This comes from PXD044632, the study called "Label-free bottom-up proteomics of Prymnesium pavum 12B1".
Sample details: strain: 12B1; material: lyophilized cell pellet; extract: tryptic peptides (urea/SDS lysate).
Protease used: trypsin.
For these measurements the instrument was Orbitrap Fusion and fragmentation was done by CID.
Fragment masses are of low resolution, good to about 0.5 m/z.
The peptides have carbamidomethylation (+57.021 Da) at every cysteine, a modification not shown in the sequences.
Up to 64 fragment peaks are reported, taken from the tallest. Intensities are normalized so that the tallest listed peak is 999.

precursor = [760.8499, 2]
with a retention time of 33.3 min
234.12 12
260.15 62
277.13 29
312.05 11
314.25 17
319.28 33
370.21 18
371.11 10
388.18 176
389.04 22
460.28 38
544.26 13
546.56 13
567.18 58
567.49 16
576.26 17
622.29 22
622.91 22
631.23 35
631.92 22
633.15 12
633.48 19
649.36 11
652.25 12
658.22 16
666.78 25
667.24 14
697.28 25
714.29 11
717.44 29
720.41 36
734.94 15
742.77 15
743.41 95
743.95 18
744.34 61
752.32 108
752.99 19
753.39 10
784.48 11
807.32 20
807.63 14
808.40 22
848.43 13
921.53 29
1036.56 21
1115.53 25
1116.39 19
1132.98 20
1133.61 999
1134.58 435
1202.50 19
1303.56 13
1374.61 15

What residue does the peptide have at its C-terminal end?
Lysine (K)

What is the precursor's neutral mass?
Mass (neutral) 1519.685 Da, computed as (m/z − 1.00728) × 2.

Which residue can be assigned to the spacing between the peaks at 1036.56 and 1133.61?
Subtraction gives 97.05, which matches the residue mass of proline (P) (97.05).

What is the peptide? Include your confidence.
{"GMAQPDNSSSNLTAK": "99%"}

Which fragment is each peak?
260.15  b3
319.28  y3
388.18  b4
389.04  b4 M+1
567.18  y11^2+
631.23  y12^2+
666.78  y13^2+
697.28  b7-NH3
720.41  y7
921.53  y9
1036.56  y10
1115.53  y11-H2O
1116.39  y11-H2O M+1
1133.61  y11
1134.58  y11 M+1
1374.61  b14

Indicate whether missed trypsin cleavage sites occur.
No.

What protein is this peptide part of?
cGMP-dependent protein kinase (AB1Y20_004372, A0AB34IWC7), residues 185 to 199.

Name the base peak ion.
The signal at m/z 1133.61 is annotated y11: the last 11 residues (PDNSSSNLTAK), charge 1+.

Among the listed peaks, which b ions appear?
b3, b4 and b14.